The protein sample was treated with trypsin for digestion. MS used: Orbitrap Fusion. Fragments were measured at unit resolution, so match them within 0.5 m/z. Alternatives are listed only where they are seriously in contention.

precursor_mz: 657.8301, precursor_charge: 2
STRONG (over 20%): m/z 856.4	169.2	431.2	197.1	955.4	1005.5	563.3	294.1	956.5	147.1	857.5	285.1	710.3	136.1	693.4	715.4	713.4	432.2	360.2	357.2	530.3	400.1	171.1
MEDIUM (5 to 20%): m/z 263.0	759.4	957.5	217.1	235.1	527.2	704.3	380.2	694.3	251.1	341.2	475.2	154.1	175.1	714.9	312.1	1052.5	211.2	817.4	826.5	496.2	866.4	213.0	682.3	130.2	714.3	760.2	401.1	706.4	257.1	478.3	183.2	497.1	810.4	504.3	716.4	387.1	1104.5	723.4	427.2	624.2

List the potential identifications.
FDPVYYVHFK
Conf.: very high, 99%

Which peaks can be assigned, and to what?
y6 856.4; y3 431.2; y7 955.4; y2 294.1; y7 isotope 956.5; y1 147.1; y6 isotope 857.5; immonium Y 136.1; y5 693.4; b3 360.2; y4 530.3; b2 263.0; a2 235.1; y8 1052.5; b7-H2O 866.4; y7++ 478.3

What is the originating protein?
Glutathione S-transferase-like (Tery_4511, Q10W78), residues 243 to 252.